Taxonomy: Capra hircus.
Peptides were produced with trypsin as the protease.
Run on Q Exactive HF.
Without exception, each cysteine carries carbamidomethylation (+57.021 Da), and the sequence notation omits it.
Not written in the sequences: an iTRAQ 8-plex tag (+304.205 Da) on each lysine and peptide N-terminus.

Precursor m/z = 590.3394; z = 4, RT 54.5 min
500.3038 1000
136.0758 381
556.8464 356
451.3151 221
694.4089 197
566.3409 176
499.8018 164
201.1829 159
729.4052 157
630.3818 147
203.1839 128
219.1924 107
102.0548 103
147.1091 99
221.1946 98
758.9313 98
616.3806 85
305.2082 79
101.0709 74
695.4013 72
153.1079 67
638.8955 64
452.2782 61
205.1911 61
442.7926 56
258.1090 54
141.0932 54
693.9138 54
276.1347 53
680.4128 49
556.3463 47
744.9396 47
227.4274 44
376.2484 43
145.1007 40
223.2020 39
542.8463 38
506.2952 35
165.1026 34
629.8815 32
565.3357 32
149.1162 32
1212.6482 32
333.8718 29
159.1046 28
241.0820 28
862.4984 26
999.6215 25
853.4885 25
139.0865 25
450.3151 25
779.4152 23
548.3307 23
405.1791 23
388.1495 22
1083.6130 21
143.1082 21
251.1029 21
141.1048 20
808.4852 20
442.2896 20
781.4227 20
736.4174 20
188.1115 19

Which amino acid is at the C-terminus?
K, lysine.

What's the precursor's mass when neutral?
It is 2357.328 Da, since (m/z − 1.00728) × 4 gives that value.

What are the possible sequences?
#1 FKDIFQEIYDK, 99%

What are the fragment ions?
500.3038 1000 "b3++"
136.0758 381 "imm(Y)"
556.8464 356 "b4++"
451.3151 221 "y1"
694.4089 197 "b6++"
566.3409 176 "y2"
499.8018 164 "unassigned"
201.1829 159 "unassigned"
729.4052 157 "y3"
630.3818 147 "b5++"
203.1839 128 "unassigned"
219.1924 107 "unassigned"
102.0548 103 "imm(E)"
147.1091 99 "unassigned"
221.1946 98 "unassigned"
758.9313 98 "b7++"
616.3806 85 "unassigned"
305.2082 79 "tag ion"
101.0709 74 "imm(Q)"
695.4013 72 "unassigned"
153.1079 67 "unassigned"
638.8955 64 "unassigned"
452.2782 61 "b1"
205.1911 61 "unassigned"
442.7926 56 "b2++"
258.1090 54 "internal QE"
141.0932 54 "unassigned"
693.9138 54 "unassigned"
276.1347 53 "internal FQ"
680.4128 49 "unassigned"
556.3463 47 "unassigned"
744.9396 47 "unassigned"
227.4274 44 "unassigned"
376.2484 43 "unassigned"
145.1007 40 "unassigned"
223.2020 39 "unassigned"
542.8463 38 "unassigned"
506.2952 35 "unassigned"
165.1026 34 "unassigned"
629.8815 32 "unassigned"
565.3357 32 "unassigned"
149.1162 32 "unassigned"
1212.6482 32 "unassigned"
333.8718 29 "unassigned"
159.1046 28 "unassigned"
241.0820 28 "unassigned"
862.4984 26 "unassigned"
999.6215 25 "unassigned"
853.4885 25 "unassigned"
139.0865 25 "unassigned"
450.3151 25 "unassigned"
779.4152 23 "unassigned"
548.3307 23 "y2-H2O"
405.1791 23 "unassigned"
388.1495 22 "unassigned"
1083.6130 21 "unassigned"
143.1082 21 "unassigned"
251.1029 21 "unassigned"
141.1048 20 "unassigned"
808.4852 20 "internal KDIF"
442.2896 20 "unassigned"
781.4227 20 "unassigned"
736.4174 20 "unassigned"
188.1115 19 "unassigned"

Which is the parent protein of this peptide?
Isocitrate dehydrogenase [NADP] (IDH1, A0A452F4R6), residues 223 to 233 (other genes whose proteins hold it: 1).

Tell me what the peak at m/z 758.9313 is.
The signal at m/z 758.9313 is annotated b7++: the first 7 residues (FKDIFQE), charge 2+.

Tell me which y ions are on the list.
y1, y2 and y3.

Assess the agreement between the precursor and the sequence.
Computed m/z 590.3423, giving -4.8 ppm error.